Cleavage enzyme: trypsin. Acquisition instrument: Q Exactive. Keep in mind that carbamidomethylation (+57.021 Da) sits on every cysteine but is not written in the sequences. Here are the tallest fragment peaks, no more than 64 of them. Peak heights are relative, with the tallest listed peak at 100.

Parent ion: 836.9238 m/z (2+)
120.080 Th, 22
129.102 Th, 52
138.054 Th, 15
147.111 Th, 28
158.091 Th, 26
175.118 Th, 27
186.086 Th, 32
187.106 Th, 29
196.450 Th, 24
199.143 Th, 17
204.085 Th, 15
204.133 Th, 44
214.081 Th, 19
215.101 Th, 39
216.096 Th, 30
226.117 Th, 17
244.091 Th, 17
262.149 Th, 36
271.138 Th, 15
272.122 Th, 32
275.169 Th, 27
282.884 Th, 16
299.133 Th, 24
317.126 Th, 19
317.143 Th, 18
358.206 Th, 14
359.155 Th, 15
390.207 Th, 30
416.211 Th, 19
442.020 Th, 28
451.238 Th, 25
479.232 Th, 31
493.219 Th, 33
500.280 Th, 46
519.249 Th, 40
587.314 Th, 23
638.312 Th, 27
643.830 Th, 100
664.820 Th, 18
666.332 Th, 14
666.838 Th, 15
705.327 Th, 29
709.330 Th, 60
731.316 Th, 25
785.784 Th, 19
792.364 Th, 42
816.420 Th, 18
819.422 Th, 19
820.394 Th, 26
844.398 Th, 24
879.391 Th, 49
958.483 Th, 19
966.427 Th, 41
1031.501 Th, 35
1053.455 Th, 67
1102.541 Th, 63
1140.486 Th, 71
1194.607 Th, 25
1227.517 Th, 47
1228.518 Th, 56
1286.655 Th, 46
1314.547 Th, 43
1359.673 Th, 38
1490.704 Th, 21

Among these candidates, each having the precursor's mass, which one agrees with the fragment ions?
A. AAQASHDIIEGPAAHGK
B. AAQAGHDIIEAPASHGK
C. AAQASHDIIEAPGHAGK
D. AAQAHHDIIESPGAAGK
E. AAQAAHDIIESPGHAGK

Best fit: D
Match counts for b and y ions: 5 for A, 5 for B, 5 for C, 11 for D and 5 for E.

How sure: high, 99%
Explained peaks: 147.111 = y1; 204.133 = y2; 275.169 = y3; 500.280 = y6; 587.314 = y7; 1194.607 = y12; 666.332 = y13²⁺; 271.138 = b3; 479.232 = b5; 731.316 = b7; 844.398 = b8; 129.102 = y1-H2O; 187.106 = y2-NH3; 451.238 = a5; 666.838 = y13²⁺ M+1
Probable second peptide in the scan: VDGSSSSSSSSWEQSR (2+, m/z 836.85): 175.118 = y1; 215.101 = b2; 262.149 = y2; 272.122 = b3; 359.155 = b4; 390.207 = y3; 519.249 = y4; 705.327 = y5; 879.391 = y7; 966.427 = y8; 1053.455 = y9; 1140.486 = y10; 1227.517 = y11; 1314.547 = y12